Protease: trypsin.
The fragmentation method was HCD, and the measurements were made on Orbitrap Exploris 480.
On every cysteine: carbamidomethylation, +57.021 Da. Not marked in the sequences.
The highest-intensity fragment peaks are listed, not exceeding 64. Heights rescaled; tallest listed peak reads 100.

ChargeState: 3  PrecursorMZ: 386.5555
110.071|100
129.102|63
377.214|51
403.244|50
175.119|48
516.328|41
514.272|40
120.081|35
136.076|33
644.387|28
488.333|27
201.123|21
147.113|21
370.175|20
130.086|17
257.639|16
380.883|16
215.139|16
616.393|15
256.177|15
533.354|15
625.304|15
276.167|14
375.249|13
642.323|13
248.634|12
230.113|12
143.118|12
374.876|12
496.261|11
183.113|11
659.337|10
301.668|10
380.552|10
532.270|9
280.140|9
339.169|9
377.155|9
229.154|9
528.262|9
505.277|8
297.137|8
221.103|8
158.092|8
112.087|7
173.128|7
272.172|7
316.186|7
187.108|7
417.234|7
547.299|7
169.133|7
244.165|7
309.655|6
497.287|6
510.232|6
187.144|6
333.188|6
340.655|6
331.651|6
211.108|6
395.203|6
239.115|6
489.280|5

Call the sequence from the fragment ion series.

With m/z 386.5555 and charge 3+, the precursor has a neutral mass of 1156.645 Da.

From the C-terminus, the y series, with water plus one proton (19.018) as its origin:
y1 175.119: +156.101 = R
y2 276.167: +101.048 = T
y3 377.214: +101.047 = T
y4 514.272: +137.058 = H
How far from the last y ion to MH+? 643.38 = a gap, not read here

b fragments, read from the N-terminus, starting with one proton (1.007):
b2 256.177: +255.170 = a gap (could be R + V, in either order)
b3 403.244: +147.067 = F
b4 516.328: +113.084 = L/I
b5 644.387: +128.059 = Q

Reading, N- to C-terminus: {255.170}FLQHTTR (unresolved stretches are given as masses). I and L are not distinguished.

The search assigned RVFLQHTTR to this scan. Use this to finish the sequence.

255.170 = RV (calculated 255.170)
The whole peptide comes to 1156.647 Da, against 1156.645 measured.

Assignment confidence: very high, 99%
Ion assignments:
mz,ion
110.071,imm H
112.087,imm R-NH3
120.081,b2-NH3^2+
158.092,y1-NH3
175.119,y1
221.103,HT-H2O internal
239.115,HT internal
248.634,y4-H2O^2+
256.177,b2
257.639,y4^2+
276.167,y2
375.249,a3
377.214,y3
380.552,p-H2O^3+
380.883,p-NH3^3+
403.244,b3
488.333,a4
496.261,y4-H2O
514.272,y4
516.328,b4
616.393,a5
625.304,y5-NH3
644.387,b5